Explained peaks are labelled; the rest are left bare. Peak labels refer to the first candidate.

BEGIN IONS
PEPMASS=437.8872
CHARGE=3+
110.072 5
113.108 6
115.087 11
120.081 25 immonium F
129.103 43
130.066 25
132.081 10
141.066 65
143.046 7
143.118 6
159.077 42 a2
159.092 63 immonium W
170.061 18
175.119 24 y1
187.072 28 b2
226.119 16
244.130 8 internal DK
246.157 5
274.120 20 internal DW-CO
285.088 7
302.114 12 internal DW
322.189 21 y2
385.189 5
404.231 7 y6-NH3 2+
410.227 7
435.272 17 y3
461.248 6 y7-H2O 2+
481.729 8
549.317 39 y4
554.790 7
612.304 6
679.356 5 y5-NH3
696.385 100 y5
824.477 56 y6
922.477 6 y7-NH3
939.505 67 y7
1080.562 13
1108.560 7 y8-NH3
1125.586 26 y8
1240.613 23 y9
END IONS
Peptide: ADWDKFNLFR
Assignment confidence: confident, 99%
Formula: C62H86N16O16; Intensity explained: 69%; From protein: Na(+)-translocating NADH-quinone reductase subunit F (nqrF, A0AAW6NN92); Precursor neutral mass: 1310.640 Da; Stretches of unproven order: none

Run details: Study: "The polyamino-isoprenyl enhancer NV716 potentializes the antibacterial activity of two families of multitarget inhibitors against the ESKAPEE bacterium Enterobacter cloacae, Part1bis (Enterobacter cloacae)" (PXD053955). The sample is from Enterobacter cloacae. Conditions of this sample: strain: ATCC 23355; material: cell lysate; extract: streptavidin enrichment of click-labelled proteins. The protease used was trypsin. Data were collected on Q Exactive Plus. Charge deconvolution was applied to those fragments whose charge was readable.